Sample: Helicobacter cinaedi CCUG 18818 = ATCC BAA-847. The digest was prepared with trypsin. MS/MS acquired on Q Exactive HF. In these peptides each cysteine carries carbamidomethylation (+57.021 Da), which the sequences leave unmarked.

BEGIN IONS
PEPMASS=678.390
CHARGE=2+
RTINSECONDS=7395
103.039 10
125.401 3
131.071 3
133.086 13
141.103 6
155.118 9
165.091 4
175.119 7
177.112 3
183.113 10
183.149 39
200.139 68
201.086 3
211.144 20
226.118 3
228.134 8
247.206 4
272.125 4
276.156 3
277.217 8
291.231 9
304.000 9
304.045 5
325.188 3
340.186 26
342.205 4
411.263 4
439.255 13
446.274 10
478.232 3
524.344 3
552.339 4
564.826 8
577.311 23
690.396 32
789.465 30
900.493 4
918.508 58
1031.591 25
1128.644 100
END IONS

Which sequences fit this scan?
NIPLEVLMSALR
Est. probability: 99%

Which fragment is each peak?
175.119 is y1+, 183.149 is IP-CO internal, 200.139 is a2+, 211.144 is IP internal, 228.134 is b2+, 325.188 is b3+, 340.186 is PLE internal, 342.205 is LEV internal, 439.255 is PLEV internal, 446.274 is y4+, 552.339 is PLEVL internal, 564.826 is y10++, 577.311 is y5+, 690.396 is y6+, 789.465 is y7+, 900.493 is y8-H2O+, 918.508 is y8+, 1031.591 is y9+, 1128.644 is y10+

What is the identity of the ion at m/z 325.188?
m/z 325.188 corresponds to b3+, i.e. the first 3 residues (NIP), charge 1+.

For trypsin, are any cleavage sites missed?
None present.

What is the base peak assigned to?
The ion y10+ accounts for m/z 1128.644: the last 10 residues (PLEVLMSALR), charge 1+.